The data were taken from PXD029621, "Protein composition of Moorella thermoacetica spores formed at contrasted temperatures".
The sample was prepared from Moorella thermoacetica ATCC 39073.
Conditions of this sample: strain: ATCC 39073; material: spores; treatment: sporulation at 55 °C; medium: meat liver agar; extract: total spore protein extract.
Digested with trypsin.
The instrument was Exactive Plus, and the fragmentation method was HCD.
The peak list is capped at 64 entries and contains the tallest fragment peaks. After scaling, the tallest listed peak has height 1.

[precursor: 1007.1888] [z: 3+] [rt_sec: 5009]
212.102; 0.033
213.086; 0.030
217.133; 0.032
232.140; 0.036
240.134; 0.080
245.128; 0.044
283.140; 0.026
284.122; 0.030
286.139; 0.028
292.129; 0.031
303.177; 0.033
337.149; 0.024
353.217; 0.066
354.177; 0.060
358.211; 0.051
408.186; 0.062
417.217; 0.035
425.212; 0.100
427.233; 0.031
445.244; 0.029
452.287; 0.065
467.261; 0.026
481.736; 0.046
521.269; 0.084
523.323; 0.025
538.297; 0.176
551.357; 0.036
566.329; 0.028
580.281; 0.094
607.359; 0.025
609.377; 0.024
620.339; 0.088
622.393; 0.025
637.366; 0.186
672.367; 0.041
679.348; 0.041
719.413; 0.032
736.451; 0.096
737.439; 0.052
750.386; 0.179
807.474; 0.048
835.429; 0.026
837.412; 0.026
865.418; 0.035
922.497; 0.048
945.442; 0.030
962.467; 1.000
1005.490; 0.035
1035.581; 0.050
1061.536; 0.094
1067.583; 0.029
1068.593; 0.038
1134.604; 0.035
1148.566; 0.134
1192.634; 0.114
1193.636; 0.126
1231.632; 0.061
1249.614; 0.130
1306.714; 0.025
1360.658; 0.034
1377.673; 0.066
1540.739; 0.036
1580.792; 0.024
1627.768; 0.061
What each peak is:
| m/z | ion |
|---|---|
| 232.140 | y2+ |
| 303.177 | y3+ |
| 417.217 | y4+ |
| 580.281 | y5+ |
| 679.348 | y6+ |
| 750.386 | y7+ |
| 865.418 | y8+ |
| 962.467 | y9+ |
| 481.736 | y9++ |
| 1061.536 | y10+ |
| 1148.566 | y11+ |
| 1249.614 | y12+ |
| 1377.673 | y13+ |
| 1540.739 | y14+ |
| 1627.768 | y15+ |
| 283.140 | b3+ |
| 354.177 | b4+ |
| 425.212 | b5+ |
| 538.297 | b6+ |
| 637.366 | b7+ |
| 807.474 | b9+ |
| 922.497 | b10+ |
| 1035.581 | b11+ |
| 945.442 | y9-NH3+ |
| 1360.658 | y13-NH3+ |
| 337.149 | b4-NH3+ |
| 408.186 | b5-NH3+ |
| 521.269 | b6-NH3+ |
| 620.339 | b7-NH3+ |
| 719.413 | b8-NH3+ |
| 212.102 | NP internal |
| 213.086 | PD internal |
| 217.133 | PF-CO internal |
| 240.134 | PAA internal |
| 245.128 | PF internal |
| 284.122 | PDA internal |
| 286.139 | VAD internal |
| 292.129 | YQ internal |
| 353.217 | PAAL internal |
| 358.211 | LPF internal |
| 445.244 | PFLS internal |
| 452.287 | PAALV internal |
| 551.357 | PAALVV internal |
Interpretation: ANPAALVVADLPFLSYQTSVPDAVYNAGR, 98%
Modified residues: none
Formula: C137H211N35O42
Calculated monoisotopic mass: 3018.5451 Da
Precursor mass error: -0.2 ppm
Share of listed intensity explained: 80%
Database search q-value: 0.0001
Source protein: 3-methyl-2-oxobutanoate hydroxymethyltransferase (panB, Q2RM79)
Protein positions: 78-106
Observed mass: 3018.545 Da
Order not fixed by the main ion series: A1-P3, V8-A9, P12-L14, G28-R29